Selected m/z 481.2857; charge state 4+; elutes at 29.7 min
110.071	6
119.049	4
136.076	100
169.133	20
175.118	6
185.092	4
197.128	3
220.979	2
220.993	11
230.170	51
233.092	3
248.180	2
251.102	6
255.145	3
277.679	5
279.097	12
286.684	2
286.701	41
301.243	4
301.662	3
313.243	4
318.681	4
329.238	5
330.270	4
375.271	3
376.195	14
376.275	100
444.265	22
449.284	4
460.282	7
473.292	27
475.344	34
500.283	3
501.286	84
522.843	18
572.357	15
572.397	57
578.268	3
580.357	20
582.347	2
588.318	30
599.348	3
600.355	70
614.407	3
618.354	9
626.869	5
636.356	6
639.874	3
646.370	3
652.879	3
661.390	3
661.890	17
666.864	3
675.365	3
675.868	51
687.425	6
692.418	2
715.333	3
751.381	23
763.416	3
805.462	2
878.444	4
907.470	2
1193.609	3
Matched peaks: 376.275 is y1, 475.344 is y2, 572.397 is y3, 286.701 is y3^2+, 687.425 is y4, 522.843 is y5^2+, 580.357 is y6^2+, 661.890 is y7^2+, 329.238 is b1, 444.265 is b2, 501.286 is b3, 600.355 is b4, 763.416 is b5, 878.444 is b6, 618.354 is b7^2+, 675.868 is b8^2+, 652.879 is y7-H2O^2+, 582.347 is b4-H2O, 666.864 is b8-H2O^2+, 301.243 is a1, 473.292 is a3, 572.357 is a4, 169.133 is int PV-CO, 197.128 is int PV, 251.102 is int YD-CO, 279.097 is int YD, 588.318 is int DK[TMT6plex]D, 636.356 is int YDK[TMT6plex], 751.381 is int YDK[TMT6plex]D, 136.076 is imm. Y, 230.170 is tag ion
Hits: {"[TMT6plex]-VDGVYDK[TMT6plex]DPVK[TMT6plex]": "99%"}
Mods: a TMT 6/10/11-plex tag on the N-terminus, a TMT 6/10/11-plex tag on K7 and a TMT 6/10/11-plex tag on K11
Chemical formula: C79[13C]12H147N16[15N]3O25
Monoisotopic mass: 1921.1129 Da
Error: +0.4 ppm
Backbone bonds with an ion: 10 of 10
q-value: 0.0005
From protein: Uridylate kinase (pyrH, A0ABX6NEZ3)
Species: Oceanidesulfovibrio marinus
Neutral mass: 1921.114 Da

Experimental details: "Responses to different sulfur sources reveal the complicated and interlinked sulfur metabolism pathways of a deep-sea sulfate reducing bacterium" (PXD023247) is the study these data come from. The biological material was derived from Oceanidesulfovibrio marinus. The sample: run type: fraction series; strain: CS1; material: cells. Proteolytic enzyme: trypsin. The measurements used Q Exactive Plus as the mass spectrometer and HCD for fragmentation.